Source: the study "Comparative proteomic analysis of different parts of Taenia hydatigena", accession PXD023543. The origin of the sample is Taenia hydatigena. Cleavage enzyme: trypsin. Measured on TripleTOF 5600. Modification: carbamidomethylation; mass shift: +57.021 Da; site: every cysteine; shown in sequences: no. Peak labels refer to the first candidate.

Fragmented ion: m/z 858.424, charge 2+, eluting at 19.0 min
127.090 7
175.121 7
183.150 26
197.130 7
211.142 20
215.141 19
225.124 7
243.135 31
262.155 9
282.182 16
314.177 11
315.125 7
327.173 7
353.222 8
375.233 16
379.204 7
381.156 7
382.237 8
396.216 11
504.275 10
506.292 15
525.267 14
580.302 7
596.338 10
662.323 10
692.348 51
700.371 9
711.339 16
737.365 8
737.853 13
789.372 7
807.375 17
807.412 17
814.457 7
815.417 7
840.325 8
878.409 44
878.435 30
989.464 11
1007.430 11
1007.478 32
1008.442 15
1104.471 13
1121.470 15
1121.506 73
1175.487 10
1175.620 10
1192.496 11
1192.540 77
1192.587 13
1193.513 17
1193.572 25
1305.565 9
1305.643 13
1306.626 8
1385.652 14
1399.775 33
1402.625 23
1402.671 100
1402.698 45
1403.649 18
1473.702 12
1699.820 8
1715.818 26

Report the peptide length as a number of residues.
Residues: 16.

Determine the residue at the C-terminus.
Arginine, symbol R.

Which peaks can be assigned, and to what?
  175.121 y1
  262.155 y2
  375.233 y3
  504.275 y4
  692.348 y6
  807.375 y7
  878.409 y8
  1007.478 y9
  1121.506 y10
  1192.540 y11
  1305.643 y12
  1402.671 y13
  1473.702 y14
  737.365 y14 2+
  243.135 b2
  789.372 y7-H2O
  989.464 y9-H2O
  1104.471 y10-NH3
  1385.652 y13-NH3
  225.124 b2-H2O
  506.292 b5-H2O
  215.141 a2
  183.150 int PL-CO
  211.142 int PL
  282.182 int LAP
  525.267 int PLANE

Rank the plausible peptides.
ELAPLANEADSTEISR
Reliability: 99%

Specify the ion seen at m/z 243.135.
Peak m/z 243.135 -> b2: the first 2 residues (EL), charge 1+.

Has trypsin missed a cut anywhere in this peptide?
None.